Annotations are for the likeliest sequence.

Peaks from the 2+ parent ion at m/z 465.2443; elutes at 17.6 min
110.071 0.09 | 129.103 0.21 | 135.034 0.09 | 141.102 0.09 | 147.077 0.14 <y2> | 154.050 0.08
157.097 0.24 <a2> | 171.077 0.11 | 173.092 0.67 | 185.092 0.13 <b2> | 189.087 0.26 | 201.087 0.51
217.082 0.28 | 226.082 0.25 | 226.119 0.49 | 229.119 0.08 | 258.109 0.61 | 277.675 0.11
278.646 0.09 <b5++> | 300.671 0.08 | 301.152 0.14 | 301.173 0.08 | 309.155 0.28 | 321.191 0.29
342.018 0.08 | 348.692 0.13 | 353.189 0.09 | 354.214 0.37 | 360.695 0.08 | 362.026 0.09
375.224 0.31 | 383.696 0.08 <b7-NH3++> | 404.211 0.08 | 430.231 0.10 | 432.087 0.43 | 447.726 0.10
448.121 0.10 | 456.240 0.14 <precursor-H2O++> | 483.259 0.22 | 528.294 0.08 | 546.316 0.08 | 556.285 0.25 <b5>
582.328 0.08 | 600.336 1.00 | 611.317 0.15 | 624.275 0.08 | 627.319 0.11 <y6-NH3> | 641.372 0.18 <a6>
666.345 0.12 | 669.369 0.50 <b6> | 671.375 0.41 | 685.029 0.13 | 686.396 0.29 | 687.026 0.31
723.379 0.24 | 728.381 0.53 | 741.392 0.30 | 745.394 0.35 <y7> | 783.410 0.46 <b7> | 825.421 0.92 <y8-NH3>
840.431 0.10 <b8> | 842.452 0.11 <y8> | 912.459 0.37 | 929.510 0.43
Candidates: {"SPTRNLNGA": "99%"}
PTMs: none
Share of listed intensity explained: 25%
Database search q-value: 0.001
Source protein: Ubiquitin carboxyl-terminal hydrolase 16 (USP16, Q9Y5T5)
Protein positions: 552-560
Neutral mass: 928.474 Da
Another precursor seems to contribute: AEGAPQKEV, charge 2, m/z 464.74; its peaks: b2 201.09, b3 258.11, y3 375.22, y5 600.34, y6 671.38

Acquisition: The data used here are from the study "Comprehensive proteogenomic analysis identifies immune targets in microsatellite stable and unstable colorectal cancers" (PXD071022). Biological source: Homo sapiens. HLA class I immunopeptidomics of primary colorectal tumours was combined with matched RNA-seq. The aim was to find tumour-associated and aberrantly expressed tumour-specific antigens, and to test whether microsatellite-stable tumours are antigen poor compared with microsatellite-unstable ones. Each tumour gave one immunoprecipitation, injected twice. Recorded for this sample: material: primary tumor tissue (large intestine); clinical group: mucinous adenocarcinoma; extract: HLA class I peptides (W6/32 immunoprecipitation). The samples were not digested with a protease. Measured on Orbitrap Ascend.